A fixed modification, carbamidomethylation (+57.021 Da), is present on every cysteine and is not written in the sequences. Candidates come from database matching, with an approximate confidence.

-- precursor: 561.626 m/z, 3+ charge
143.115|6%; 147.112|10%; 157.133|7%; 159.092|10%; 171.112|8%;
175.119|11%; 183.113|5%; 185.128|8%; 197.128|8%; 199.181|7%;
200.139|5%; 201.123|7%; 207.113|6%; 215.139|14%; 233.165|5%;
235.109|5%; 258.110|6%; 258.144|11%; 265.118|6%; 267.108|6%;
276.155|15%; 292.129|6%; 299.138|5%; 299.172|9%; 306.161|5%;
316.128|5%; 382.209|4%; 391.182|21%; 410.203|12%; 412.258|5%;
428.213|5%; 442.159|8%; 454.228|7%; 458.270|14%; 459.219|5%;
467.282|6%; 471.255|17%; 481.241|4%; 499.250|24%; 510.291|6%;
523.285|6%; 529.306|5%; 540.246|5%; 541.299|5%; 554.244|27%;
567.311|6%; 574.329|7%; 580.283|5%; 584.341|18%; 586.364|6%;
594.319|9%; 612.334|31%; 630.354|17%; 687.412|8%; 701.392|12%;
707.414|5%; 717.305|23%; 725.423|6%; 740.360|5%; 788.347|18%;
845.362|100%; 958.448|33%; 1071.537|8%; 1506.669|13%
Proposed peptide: IAEGAGLILGAYYDEK, probability 98%
Molecular formula: C77H119N17O25
Share of listed intensity explained: 63%
Bond coverage: 11 of 15
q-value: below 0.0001
Observed mass: 1681.856 Da
Ion assignments: 147.11: y(1), 276.16: y(2), 391.18: y(3), 554.24: y(4), 717.31: y(5), 788.35: y(6), 845.36: y(7), 958.45: y(8), 1071.54: y(9), 185.13: b(2), 499.25: b(6), 612.33: b(7), 725.42: b(8), 258.14: y(2)-H2O, 481.24: b(6)-H2O, 594.32: b(7)-H2O, 707.41: b(8)-H2O, 157.13: a(2), 471.26: a(6), 584.34: a(7), 171.11: internal-GL, 207.11: internal-AY-CO, 235.11: internal-AY, 258.11: internal-AEG, 292.13: internal-GAY, 299.17: internal-GAGL, 442.16: internal-YYD

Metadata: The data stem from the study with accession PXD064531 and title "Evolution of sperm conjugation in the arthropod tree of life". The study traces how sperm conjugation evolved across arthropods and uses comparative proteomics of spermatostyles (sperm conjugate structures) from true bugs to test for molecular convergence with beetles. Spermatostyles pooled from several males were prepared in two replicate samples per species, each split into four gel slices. The sample: organism: Cuerna striata; material: spermatostyles (pooled from several males); extract: SDS-PAGE gel slice, in-gel tryptic digest; fraction: gel slice 4. Enzyme used for proteolysis: trypsin. The instrument used was Orbitrap Fusion Lumos.